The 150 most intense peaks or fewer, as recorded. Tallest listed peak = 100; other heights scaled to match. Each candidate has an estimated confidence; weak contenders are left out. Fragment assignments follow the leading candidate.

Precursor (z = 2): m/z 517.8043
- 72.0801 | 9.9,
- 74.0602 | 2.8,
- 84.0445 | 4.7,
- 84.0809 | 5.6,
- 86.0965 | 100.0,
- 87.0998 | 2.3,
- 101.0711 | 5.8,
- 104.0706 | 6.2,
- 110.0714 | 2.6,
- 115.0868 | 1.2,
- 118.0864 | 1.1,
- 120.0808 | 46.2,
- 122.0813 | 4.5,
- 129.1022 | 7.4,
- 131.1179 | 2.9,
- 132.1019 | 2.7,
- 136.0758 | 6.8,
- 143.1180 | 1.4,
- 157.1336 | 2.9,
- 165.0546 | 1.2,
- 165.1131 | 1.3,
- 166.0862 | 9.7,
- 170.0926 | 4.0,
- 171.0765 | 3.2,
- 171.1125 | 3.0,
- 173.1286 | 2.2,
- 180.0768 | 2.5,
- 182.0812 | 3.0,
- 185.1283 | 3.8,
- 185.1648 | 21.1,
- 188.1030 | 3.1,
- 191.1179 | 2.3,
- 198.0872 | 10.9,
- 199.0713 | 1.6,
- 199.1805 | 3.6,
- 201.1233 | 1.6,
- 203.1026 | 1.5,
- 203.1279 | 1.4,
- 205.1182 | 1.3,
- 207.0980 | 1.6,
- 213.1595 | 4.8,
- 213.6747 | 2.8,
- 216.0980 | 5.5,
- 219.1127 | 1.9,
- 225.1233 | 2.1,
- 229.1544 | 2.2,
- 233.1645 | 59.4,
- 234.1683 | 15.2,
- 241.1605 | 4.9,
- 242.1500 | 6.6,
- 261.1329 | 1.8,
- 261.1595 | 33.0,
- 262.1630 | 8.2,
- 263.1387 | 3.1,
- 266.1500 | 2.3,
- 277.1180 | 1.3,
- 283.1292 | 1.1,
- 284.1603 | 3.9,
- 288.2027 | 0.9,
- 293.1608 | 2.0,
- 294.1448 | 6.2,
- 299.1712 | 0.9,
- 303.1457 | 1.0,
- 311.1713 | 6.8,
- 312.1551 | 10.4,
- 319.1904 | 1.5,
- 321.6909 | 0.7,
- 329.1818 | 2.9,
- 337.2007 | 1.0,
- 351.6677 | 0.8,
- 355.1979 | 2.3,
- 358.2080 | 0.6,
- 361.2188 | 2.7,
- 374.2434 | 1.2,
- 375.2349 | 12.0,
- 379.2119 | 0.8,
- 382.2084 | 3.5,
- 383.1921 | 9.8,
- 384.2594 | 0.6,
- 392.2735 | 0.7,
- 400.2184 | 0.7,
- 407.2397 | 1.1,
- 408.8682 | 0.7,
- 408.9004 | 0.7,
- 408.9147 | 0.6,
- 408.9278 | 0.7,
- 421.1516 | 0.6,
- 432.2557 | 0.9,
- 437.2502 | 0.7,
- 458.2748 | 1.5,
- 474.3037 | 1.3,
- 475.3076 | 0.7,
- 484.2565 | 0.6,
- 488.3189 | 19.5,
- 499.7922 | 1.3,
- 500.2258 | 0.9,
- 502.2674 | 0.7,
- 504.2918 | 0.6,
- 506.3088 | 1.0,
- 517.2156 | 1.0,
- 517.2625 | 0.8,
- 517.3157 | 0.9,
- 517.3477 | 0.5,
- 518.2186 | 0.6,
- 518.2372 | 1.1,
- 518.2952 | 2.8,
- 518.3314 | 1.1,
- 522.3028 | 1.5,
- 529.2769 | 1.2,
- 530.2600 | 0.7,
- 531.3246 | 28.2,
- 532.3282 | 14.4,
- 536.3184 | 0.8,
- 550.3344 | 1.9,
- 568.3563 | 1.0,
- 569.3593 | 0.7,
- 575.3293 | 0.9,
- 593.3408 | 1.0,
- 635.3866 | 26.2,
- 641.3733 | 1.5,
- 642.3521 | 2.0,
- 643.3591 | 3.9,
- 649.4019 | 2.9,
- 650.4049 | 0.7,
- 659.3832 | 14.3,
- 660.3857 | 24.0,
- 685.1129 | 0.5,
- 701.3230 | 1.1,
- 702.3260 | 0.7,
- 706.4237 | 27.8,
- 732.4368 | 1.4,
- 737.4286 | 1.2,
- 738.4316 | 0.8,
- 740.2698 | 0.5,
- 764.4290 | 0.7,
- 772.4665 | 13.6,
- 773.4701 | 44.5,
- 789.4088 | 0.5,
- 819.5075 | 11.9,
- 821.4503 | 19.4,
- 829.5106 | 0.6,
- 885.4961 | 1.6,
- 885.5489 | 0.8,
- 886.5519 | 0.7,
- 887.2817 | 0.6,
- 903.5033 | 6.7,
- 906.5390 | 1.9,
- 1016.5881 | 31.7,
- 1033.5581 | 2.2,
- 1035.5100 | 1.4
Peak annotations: [(132.1019, "y1+ +L"), (288.2027, "y2+ +R"), (375.2349, "y3+ +S"), (488.3189, "y4+ +I"), (635.3866, "y5+ +F"), (706.4237, "y6+ +A"), (819.5075, "y7+ +I"), (906.5390, "y8+ +S"), (216.0980, "b2+ +QS"), (329.1818, "b3+ +I"), (400.2184, "b4+ +A"), (903.5033, "b8+"), (358.2080, "y3-NH3+"), (198.0872, "b2-H2O+"), (199.0713, "b2-NH3+"), (311.1713, "b3-H2O+"), (312.1551, "b3-NH3+"), (382.2084, "b4-H2O+"), (383.1921, "b4-NH3+"), (529.2769, "b5-H2O+"), (530.2600, "b5-NH3+"), (885.4961, "b8-H2O+"), (101.0711, "a1+"), (188.1030, "a2+"), (157.1336, "internal-IA-CO"), (173.1286, "internal-SI-CO"), (185.1283, "internal-IA"), (191.1179, "internal-AF-CO"), (201.1233, "internal-SI"), (219.1127, "internal-AF"), (504.2918, "internal-FISR"), (84.0445, "Imm-Q-NH3"), (86.0965, "Imm-L/I"), (120.0808, "Imm-F"), (87.0998, "Imm-L/I isotope")]
Interpretation: QSIAFISRL - 99%
PTMs: none | Calculated monoisotopic mass: 1033.5920 Da | Error: +1.9 ppm | Intensity explained: 39% | Bond coverage: 8 of 8 | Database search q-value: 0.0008 | Protein match: Transmembrane protein 33 (TMEM33, P57088) | Residues: 234-242 | Protein's organism: Homo sapiens | Order taken from the database: none
Probable co-eluting peptide: FIIQGLRSV, 2+, precursor 516.81. Ions: y1+ 118.0864, y2+ 205.1182, b2+ 261.1595, y3+ 361.2188, b3+ 374.2434, y4+ 474.3037, y5+ 531.3246, y6+ 659.3832, y7+ 772.4665, y8+ 885.5489

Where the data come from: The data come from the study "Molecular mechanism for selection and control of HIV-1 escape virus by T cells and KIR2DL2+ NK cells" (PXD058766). Species in the dataset: Homo sapiens and Human immunodeficiency virus 1. Sample details: strain: CD4.221-C*12:02; material: B lymphoblastoid cells; treatment: HIV-1 NL4-3 PolV472A infection; genotype: virus Pol V472A mutant; time: 3 days post infection; extract: HLA class I peptides (W6/32 immunoprecipitation); fraction: odd fraction pool. The peptides went into the measurement without being digested by a protease. Note that the instrument was Q Exactive HF.